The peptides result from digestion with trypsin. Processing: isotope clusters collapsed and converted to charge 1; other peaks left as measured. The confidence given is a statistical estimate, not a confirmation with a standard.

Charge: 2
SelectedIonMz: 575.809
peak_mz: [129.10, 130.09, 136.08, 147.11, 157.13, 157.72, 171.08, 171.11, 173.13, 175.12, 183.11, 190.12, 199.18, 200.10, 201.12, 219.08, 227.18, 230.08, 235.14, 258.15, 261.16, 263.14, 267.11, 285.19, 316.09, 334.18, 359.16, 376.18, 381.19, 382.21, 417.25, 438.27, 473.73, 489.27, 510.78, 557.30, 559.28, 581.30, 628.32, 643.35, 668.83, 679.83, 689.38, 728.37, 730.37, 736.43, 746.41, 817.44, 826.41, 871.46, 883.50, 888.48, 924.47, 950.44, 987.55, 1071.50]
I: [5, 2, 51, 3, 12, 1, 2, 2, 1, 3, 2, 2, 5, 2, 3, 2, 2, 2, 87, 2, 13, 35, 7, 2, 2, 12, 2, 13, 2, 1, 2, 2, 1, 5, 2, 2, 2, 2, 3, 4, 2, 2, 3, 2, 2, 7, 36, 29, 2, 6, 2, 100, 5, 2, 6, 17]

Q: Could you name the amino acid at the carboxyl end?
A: The residue is lysine (K).

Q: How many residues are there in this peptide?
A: Residue count: 11.

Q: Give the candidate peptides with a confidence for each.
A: YVAAGLSLDNK
Estimated probability: 99%

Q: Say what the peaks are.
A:
888.48	y9
235.14	a2
136.08	imm(Y)
746.41	y7
263.14	b2
817.44	y8
261.16	y2
376.18	y3
334.18	b3
987.55	y10
489.27	y4
129.10	y1-H2O
689.38	y6
201.12	int(LS)
147.11	y1
200.10	int(AAG)
559.28	y5-NH3
359.16	y3-NH3
183.11	int(LS-H2O)
258.15	int(GLS)
130.09	y1-NH3
171.11	int(VA)
230.08	int(DN)
173.13	int(LS-CO)